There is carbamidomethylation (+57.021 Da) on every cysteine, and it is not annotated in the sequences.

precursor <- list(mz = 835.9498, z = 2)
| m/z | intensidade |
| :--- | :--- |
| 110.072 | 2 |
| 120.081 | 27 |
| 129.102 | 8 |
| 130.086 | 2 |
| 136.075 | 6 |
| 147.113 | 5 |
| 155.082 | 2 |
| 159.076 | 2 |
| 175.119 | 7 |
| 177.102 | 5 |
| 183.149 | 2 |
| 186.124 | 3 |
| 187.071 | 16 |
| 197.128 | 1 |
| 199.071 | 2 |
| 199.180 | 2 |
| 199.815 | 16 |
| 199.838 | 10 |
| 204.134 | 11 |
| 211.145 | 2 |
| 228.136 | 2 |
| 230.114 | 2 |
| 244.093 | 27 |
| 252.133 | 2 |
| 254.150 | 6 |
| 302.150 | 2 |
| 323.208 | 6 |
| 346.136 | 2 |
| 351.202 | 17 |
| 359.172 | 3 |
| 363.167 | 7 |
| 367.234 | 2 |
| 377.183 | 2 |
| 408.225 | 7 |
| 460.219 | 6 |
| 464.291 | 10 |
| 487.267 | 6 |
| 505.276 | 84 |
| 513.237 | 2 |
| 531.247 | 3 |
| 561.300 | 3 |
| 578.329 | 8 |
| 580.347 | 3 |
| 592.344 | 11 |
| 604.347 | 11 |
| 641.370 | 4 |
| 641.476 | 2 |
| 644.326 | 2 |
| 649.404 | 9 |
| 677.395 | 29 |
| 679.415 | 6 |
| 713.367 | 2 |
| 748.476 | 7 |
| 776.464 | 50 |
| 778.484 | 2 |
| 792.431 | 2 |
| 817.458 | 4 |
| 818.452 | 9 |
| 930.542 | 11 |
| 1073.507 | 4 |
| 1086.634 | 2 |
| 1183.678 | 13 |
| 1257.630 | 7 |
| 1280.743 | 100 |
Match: DAGFPPGVINVVPGFGK, near certain, 99%
Modified residues: none | Mass error: +1.3 ppm | Matched intensity: 62% | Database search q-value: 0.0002 | Species: Apis mellifera | Observed mass: 1669.885 Da | Residues whose order the peaks leave open: D1-A2, G7-V8, N10-V11
Matched peaks: 147.113 [y1 +K]; 204.134 [y2 +G]; 351.202 [y3 +F]; 408.225 [y4 +G]; 505.276 [y5 +P]; 604.347 [y6 +V]; 817.458 [y8 +NV]; 930.542 [y9 +I]; 1086.634 [y11 +GV]; 1183.678 [y12 +P]; 592.344 [y12^2]; 1280.743 [y13 +P]; 187.071 [b2 +DA]; 244.093 [b3 +G]; 129.102 [y1-H2O]; 130.086 [y1-NH3]; 186.124 [y2-H2O]; 159.076 [a2]; 155.082 [PG internal]; 197.128 [VP internal]; 228.136 [IN internal]; 252.133 [PPG internal]; 254.150 [PGV internal]; 302.150 [GFP internal]; 359.172 [PGFG internal]; 367.234 [PGVI internal]; 578.329 [PPGVIN internal]; 580.347 [PGVINV internal]; 120.081 [imm(F)]

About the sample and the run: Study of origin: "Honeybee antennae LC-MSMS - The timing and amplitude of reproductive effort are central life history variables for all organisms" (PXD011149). The sample was sourced from Apis mellifera. enzyme=trypsin. Instrument of acquisition: Q Exactive.